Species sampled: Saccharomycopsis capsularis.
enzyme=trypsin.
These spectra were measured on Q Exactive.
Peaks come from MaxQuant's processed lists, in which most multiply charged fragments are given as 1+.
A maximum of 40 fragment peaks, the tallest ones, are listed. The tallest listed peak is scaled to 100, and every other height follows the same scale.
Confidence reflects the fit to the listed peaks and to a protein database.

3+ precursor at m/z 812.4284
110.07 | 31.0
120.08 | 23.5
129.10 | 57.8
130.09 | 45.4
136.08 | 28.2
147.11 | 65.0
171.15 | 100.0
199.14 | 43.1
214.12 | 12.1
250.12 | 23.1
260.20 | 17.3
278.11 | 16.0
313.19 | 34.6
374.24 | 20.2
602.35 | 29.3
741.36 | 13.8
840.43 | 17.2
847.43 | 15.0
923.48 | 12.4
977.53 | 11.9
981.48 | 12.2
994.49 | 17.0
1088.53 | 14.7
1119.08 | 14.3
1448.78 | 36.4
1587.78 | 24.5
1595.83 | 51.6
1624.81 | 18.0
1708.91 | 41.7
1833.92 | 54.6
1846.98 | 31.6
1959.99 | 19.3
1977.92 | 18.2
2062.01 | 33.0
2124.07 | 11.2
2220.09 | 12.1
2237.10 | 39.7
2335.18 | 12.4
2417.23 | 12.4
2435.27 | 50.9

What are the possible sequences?
VVNYNHLFPTRYTLDVENIK, 0.99

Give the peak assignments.
- 110.07: immonium H
- 120.08: immonium F
- 129.10: y(1)-H2O
- 130.09: y(1)-NH3
- 136.08: immonium Y
- 147.11: y(1)
- 171.15: a(2)
- 199.14: b(2)
- 214.12: int. VN
- 250.12: int. NY-CO
- 260.20: y(2)
- 278.11: int. NY
- 313.19: b(3)
- 374.24: y(3)
- 602.35: y(5)
- 840.43: b(7)
- 923.48: y(15)^2
- 1088.53: b(18)^2
- 1448.78: y(12)
- 1587.78: b(13)-H2O
- 1595.83: y(13)
- 1708.91: y(14)
- 1833.92: b(15)
- 1959.99: y(16)
- 2062.01: b(17)
- 2220.09: y(18)-NH3
- 2237.10: y(18)
- 2435.27: p

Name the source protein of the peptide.
Ribosomal 60S subunit protein L27A (DASC09_023840, A0AAV5QKB6, Saccharomycopsis crataegensis), residues 74 to 93.

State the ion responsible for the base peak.
m/z 171.15 = a(2); the first 2 residues (VV), charge 1+, minus CO.

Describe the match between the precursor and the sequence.
Theoretical m/z = 812.4288, thus error = -0.5 ppm.